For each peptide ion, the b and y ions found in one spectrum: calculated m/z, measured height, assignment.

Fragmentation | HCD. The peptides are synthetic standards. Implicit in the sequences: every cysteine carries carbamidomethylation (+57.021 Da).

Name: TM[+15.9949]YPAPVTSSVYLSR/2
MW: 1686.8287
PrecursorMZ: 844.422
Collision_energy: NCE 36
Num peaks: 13
175.119 17 y(1)
249.090 87 b(2)
412.154 13 b(3)
538.298 12 y(4)
554.803 8 y(10)++
724.399 6 y(6)
811.431 10 y(7)
912.479 32 y(8)
1011.547 10 y(9)
1108.600 75 y(10)
1179.637 13 y(11)
1276.690 100 y(12)
1439.753 16 y(13)

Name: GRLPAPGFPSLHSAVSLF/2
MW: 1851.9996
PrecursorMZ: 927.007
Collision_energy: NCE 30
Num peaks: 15
214.130 9 b(2)
495.304 50 b(5)
592.357 9 b(6)
615.841 64 b(12)++
659.357 89 b(13)++
694.875 100 b(14)++
744.410 89 b(15)++
760.399 18 y(7)
787.926 46 b(16)++
844.468 23 b(17)++
980.531 18 b(10)
1057.568 12 y(10)
1093.615 74 b(11)
1230.674 18 b(12)
1358.710 13 y(13)

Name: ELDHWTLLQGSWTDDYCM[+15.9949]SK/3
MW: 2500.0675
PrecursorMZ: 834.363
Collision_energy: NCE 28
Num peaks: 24
147.113 19 y(1)
234.145 18 y(2)
381.180 8 y(3)
448.219 7 b(7)++
495.220 5 b(4)
504.761 6 b(8)++
541.211 30 y(4)
568.790 5 b(9)++
597.301 8 b(10)++
611.231 7 y(9)++
681.299 7 b(5)
704.274 30 y(5)
782.347 22 b(6)
819.301 30 y(6)
895.431 72 b(7)
934.328 73 y(7)
1008.515 52 b(8)
1035.376 100 y(8)
1136.573 27 b(9)
1193.595 20 b(10)
1221.455 28 y(9)
1280.627 24 b(11)
1308.487 6 y(10)
1365.509 21 y(11)

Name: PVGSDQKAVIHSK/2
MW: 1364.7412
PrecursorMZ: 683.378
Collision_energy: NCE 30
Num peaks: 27
147.113 6 y(1)
197.128 40 b(2)
234.145 53 y(2)
254.150 14 b(3)
341.182 15 b(4)
371.204 39 y(3)
456.209 39 b(5)
484.288 34 y(4)
556.807 5 y(10)++
566.809 44 b(11)++
583.356 8 y(5)
584.267 6 b(6)
585.317 100 y(11)++
610.325 38 b(12)++
634.852 57 y(12)++
654.393 23 y(6)
712.362 7 b(7)
782.488 14 y(7)
783.400 6 b(8)
882.468 18 b(9)
910.547 24 y(8)
995.552 39 b(10)
1025.574 15 y(9)
1112.606 5 y(10)
1132.611 34 b(11)
1169.627 75 y(11)
1268.696 7 y(12)

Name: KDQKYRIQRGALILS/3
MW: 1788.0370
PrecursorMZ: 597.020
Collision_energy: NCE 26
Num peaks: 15
106.050 20 y(1)
219.134 29 y(2)
244.129 11 b(2)
372.188 1 b(3)
410.227 2 b(6)++
500.283 3 b(4)
608.849 2 b(9)++
645.388 6 y(11)++
672.878 2 b(11)++
709.436 5 y(12)++
729.420 15 b(12)++
773.465 33 y(13)++
785.962 100 b(13)++
830.978 67 y(14)++
842.504 55 b(14)++

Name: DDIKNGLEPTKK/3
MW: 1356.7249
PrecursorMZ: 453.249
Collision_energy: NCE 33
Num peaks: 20
147.113 100 y(1)
231.061 20 b(2)
237.158 38 y(4)++
275.208 19 y(2)
322.156 3 b(6)++
344.145 5 b(3)
376.255 18 y(3)
386.732 3 y(7)++
443.219 14 b(8)++
443.753 5 y(8)++
472.240 3 b(4)
473.308 100 y(4)
507.801 19 y(9)++
564.343 11 y(10)++
602.351 16 y(5)
621.856 2 y(11)++
643.305 27 b(6)
756.389 7 b(7)
772.456 4 y(7)
886.499 7 y(8)

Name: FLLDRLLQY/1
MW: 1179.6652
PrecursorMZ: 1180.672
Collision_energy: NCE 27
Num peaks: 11
261.160 3 b(2)
310.140 3 y(2)
374.244 6 b(3)
489.271 3 b(4)
645.372 21 b(5)
692.409 100 y(5)
758.456 6 b(6)
807.436 4 y(6)
871.540 12 b(7)
920.520 2 y(7)
999.599 39 b(8)

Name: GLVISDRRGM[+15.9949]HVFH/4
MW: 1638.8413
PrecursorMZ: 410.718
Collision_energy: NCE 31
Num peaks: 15
156.077 100 y(1)
171.113 16 b(2)
270.181 2 b(3)
303.145 14 y(2)
352.515 9 y(8)+++
372.168 1 y(6)++
390.858 1 y(9)+++
402.214 2 y(3)
419.868 6 y(10)+++
457.563 40 y(11)+++
490.586 93 y(12)+++
528.269 6 y(8)++
528.281 6 y(13)+++
629.299 3 y(10)++
685.841 2 y(11)++

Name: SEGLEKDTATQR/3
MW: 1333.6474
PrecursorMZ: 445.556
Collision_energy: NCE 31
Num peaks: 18
175.119 8 y(1)
217.082 34 b(2)
274.103 6 b(3)
303.178 5 y(2)
404.225 21 y(3)
410.220 17 y(7)++
430.703 10 b(8)++
474.741 14 y(8)++
475.262 17 y(4)
531.283 7 y(9)++
559.794 100 y(10)++
576.310 21 y(5)
624.315 7 y(11)++
644.325 4 b(6)
691.337 36 y(6)
819.432 14 y(7)
860.400 5 b(8)
948.474 8 y(8)

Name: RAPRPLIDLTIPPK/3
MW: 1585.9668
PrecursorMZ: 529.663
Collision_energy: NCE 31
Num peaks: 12
147.113 11 y(1)
171.113 4 y(3)++
241.153 2 b(4)++
244.166 13 y(2)
341.218 54 y(3)
454.302 1 y(4)
460.277 15 b(8)++
516.819 4 b(9)++
567.343 52 b(10)++
623.885 100 b(11)++
672.411 3 b(12)++
783.461 1 y(7)

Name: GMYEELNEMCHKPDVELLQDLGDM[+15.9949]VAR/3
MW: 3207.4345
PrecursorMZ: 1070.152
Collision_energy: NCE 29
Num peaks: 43
175.119 23 y(1)
189.069 15 b(2)
246.156 12 y(2)
345.224 6 y(3)
352.133 43 b(3)
481.175 35 b(4)
492.260 36 y(4)
607.287 14 y(5)
610.218 30 b(5)
664.308 65 y(6)
723.302 21 b(6)
777.392 75 y(7)
837.345 13 b(7)
843.922 16 y(15)++
867.850 34 b(14)++
892.419 81 y(8)
907.969 28 y(16)++
917.384 18 b(15)++
966.387 16 b(8)
976.499 17 y(17)++
981.905 31 b(16)++
1020.478 100 y(9)
1038.447 44 b(17)++
1056.514 25 y(18)++
1094.989 37 b(18)++
1122.035 20 y(19)++
1133.562 76 y(10)
1159.019 15 b(19)++
1186.556 18 y(20)++
1216.532 35 b(20)++
1243.577 51 y(21)++
1246.646 29 y(11)
1273.074 8 b(21)++
1300.119 29 y(22)++
1359.098 8 b(23)++
1364.641 21 y(23)++
1375.689 25 y(12)
1394.517 13 b(11)
1429.162 17 y(24)++
1474.757 14 y(13)
1510.694 7 y(25)++
1522.612 21 b(12)
1686.837 37 y(15)